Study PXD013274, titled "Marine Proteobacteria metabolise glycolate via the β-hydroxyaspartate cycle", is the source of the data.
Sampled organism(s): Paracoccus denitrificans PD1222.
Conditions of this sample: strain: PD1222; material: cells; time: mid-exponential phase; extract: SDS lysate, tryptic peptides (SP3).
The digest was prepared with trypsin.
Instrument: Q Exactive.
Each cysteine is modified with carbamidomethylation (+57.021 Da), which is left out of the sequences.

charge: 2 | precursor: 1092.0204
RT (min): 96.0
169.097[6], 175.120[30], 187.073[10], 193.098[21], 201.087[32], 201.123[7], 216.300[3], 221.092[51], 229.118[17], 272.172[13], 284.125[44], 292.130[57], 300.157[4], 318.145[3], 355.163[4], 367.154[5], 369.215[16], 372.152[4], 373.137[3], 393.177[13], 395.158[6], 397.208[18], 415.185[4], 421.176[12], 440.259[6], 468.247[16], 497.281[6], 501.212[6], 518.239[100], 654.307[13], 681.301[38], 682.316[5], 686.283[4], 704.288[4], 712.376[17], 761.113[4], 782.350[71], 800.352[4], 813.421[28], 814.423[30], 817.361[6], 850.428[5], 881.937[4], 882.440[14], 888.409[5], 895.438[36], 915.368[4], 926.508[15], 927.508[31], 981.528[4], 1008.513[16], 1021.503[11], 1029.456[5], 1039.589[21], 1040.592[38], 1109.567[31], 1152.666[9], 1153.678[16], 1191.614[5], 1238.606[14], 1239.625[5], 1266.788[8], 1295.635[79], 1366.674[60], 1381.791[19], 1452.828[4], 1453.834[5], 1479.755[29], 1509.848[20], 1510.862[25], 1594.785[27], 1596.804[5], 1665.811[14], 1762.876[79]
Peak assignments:
- 175.120: y1 +R
- 518.239: y4 +PMD
- 681.301: y5 +Y
- 782.350: y6 +T
- 895.438: y7 +I
- 1008.513: y8 +L
- 1109.567: y9 +T
- 1238.606: y10 +E
- 1295.635: y11 +G
- 1366.674: y12 +A
- 1479.755: y13 +L
- 1594.785: y14 +D
- 881.937: y16^2+ +PA
- 221.092: b2 +GY
- 292.130: b3 +A
- 421.176: b4 +E
- 704.288: b7 +PAD
- 817.361: b8 +L
- 888.409: b9 +A
- 1665.811: b16
- 1762.876: b17 +P
- 501.212: y4-NH3
- 686.283: b7-H2O
- 193.098: a2
- 393.177: a4
- 169.097: int(PA)
- 187.073: int(AD)
- 201.087: int(AE)
- 284.125: int(PAD)
- 397.208: int(PADL)
- 468.247: int(PADLA)
Possible sequences:
1. GYAEPADLAGETLITYPMDR, very strong, 99%
Molecular formula: C96H147N23O33S
Monoisotopic mass: 2182.0252 Da
Error: +0.5 ppm
Share of listed intensity explained: 66%
Cleavages seen: 16 of 19
Species: Paracoccus denitrificans
Order not fixed by the main ion series: G1-Y2, P5-A6, M18-D19
Probably mixed in: DLADEQGADLILITGGTGPAPR/2 at m/z 1090.57, with b2 229.118, y2 272.172, b3 300.157, b4 415.185, y4 440.259, y5 497.281, y8 712.376, y9 813.421, b9 915.368, y10 926.508, y11 1039.589